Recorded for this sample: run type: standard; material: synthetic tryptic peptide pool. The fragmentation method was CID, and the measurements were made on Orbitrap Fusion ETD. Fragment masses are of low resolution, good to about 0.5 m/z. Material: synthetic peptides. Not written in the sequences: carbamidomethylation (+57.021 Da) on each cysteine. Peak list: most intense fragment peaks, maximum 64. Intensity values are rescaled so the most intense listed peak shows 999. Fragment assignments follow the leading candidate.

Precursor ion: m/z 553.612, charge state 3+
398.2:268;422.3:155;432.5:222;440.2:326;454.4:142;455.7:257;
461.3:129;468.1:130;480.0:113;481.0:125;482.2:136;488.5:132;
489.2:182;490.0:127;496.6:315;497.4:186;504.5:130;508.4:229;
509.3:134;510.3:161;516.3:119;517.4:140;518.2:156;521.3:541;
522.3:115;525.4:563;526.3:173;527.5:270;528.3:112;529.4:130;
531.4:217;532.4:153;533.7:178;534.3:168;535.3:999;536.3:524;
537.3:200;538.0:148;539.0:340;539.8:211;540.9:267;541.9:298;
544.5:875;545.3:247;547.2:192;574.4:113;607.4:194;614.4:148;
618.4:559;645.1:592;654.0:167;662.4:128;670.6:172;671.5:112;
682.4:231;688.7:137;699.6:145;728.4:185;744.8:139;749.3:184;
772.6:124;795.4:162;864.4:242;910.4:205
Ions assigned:
618.4: y6
749.3: y7
864.4: y8
422.3: b4
682.4: b6
795.4: b7
398.2: b7²⁺
910.4: b8
521.3: b9²⁺
614.4: b11²⁺
728.4: b13²⁺
Peptide matches:
1. NHVAFLLDMGELDGK, near certain
Mods: none | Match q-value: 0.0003 | Measured neutral mass: 1657.814 Da